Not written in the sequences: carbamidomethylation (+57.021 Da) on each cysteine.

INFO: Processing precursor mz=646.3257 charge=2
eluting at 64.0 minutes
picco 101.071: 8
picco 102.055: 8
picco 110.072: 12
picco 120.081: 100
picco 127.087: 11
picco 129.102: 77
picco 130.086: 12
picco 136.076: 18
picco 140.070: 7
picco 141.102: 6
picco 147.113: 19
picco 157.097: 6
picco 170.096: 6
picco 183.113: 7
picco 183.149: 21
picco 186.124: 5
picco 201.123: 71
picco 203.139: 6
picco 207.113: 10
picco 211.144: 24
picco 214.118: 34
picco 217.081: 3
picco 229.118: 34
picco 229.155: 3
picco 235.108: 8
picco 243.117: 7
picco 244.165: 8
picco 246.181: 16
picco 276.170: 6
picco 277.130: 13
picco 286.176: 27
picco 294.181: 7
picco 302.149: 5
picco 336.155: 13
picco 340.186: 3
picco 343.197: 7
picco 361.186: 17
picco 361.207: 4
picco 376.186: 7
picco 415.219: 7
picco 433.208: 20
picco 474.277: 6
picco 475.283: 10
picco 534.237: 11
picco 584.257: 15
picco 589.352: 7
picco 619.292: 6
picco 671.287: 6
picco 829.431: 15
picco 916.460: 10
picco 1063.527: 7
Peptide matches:
1) DLFSPLEEDVK (99%)
Calculated monoisotopic mass: 1290.6343 Da
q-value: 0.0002
Order not shown by the fragments: D1-L2, P5-L6
Interpreted peaks: 147.113 y1, 246.181 y2, 361.207 y3, 619.292 y5, 829.431 y7, 415.219 y7²⁺, 916.460 y8, 1063.527 y9, 229.118 b2, 376.186 b3, 129.102 y1-H2O, 130.086 y1-NH3, 229.155 y2-NH3, 343.197 y3-H2O, 201.123 a2, 183.149 PL-CO internal, 207.113 FS-CO internal, 211.144 PL internal, 235.108 FS internal, 340.186 PLE internal, 584.257 PLEED internal, 102.055 Imm-E, 120.081 Imm-F

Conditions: Sample: Equus caballus. Experimental condition: material: synovial fluid; extract: ProteoMiner depleted. Cleaved with trypsin. Spectra were acquired on Q Exactive.